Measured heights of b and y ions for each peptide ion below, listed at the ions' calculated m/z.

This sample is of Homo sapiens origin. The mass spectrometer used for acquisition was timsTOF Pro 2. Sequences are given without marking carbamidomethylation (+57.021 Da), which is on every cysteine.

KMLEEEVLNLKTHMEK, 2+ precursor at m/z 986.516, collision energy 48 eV
631.312 87 b5
859.423 64 b7
972.507 85 b8
1000.524 100 y8
1086.550 91 b9
1113.609 43 y9
1199.634 40 b10

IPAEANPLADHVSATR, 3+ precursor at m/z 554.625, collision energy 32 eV
211.144 59 b2
335.685 74 y6²⁺
393.199 49 y7²⁺
434.236 46 y4
482.261 39 b5
485.259 56 y9²⁺
533.304 29 y5
533.786 37 y10²⁺
565.285 55 b11²⁺
590.807 6 y11²⁺
596.304 40 b6
626.326 46 y12²⁺
670.363 98 y6
690.847 100 y13²⁺
693.357 29 b7
726.365 63 y14²⁺
774.892 45 y15²⁺
785.390 86 y7
856.427 50 y8
969.511 24 y9
992.505 35 b10
1066.564 29 y10
1180.607 6 y11
1251.644 30 y12

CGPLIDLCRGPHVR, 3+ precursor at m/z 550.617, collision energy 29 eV
315.112 6 b3
361.214 28 y6²⁺
428.196 10 b4
441.230 11 y7²⁺
497.772 21 y8²⁺
508.299 23 y4
541.280 11 b5
555.285 64 y9²⁺
565.320 14 y5
571.776 4 b10²⁺
611.827 63 y10²⁺
620.302 31 b11²⁺
656.307 8 b6
668.369 17 y11²⁺
716.896 100 y12²⁺
745.406 48 y13²⁺
769.391 12 b7

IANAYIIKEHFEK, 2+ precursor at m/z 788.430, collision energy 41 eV
276.155 88 y2
299.171 79 b3
370.208 86 b4
423.224 51 y3
533.272 100 b5
560.283 46 y4
646.356 74 b6
689.325 75 y5
759.440 34 b7
817.420 75 y6
930.504 67 y7
1016.578 30 b9
1043.588 55 y8
1153.636 53 b10
1206.652 91 y9
1277.689 36 y10
1300.705 8 b11
1429.747 52 b12